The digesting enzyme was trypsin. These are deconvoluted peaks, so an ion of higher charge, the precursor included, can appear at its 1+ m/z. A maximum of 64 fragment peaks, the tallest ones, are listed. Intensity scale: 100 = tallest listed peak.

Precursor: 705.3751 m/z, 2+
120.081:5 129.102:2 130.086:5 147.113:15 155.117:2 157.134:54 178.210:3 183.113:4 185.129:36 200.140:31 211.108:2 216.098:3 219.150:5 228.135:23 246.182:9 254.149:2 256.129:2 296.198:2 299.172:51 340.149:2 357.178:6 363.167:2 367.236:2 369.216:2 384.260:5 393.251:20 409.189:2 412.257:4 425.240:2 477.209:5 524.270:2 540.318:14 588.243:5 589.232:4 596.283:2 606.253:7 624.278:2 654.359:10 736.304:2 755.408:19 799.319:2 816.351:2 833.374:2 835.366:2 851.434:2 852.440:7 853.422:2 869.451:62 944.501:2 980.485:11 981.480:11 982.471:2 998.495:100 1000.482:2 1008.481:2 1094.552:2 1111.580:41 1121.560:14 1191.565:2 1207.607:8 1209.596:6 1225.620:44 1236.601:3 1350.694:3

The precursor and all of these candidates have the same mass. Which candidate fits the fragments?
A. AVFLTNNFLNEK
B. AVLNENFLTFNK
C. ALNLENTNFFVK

ALNLENTNFFVK, choice C. b and y ions matched to peaks: 1 for A, 1 for B and 13 for C.

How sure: firm, 99%
Marked peaks:
y8+ 998.495
y7+ 869.451
a2+ 157.134
b3+ 299.172
y10+ 1225.620
y9+ 1111.580
b2+ 185.129
int(LN-CO) 200.140
int(LN) 228.135
y3+ 393.251
y6+ 755.408
y1+ 147.113
y4+ 540.318
y8-H2O+ 13C 981.480
y8-H2O+ 980.485
y5+ 654.359
y2+ 246.182
y10-H2O+ 1207.607
int(NLE) 357.178
int(NTNF) 477.209
a4+ 384.260
Imm-F 120.081
y1-NH3+ 130.086
b4+ 412.257
int(NT) 216.098
int(TNF) 363.167
y9-NH3+ 1094.552
y1-H2O+ 129.102
y7-H2O+ 851.434
b5-NH3+ 524.270
int(NFF) 409.189
b9-NH3+ 1000.482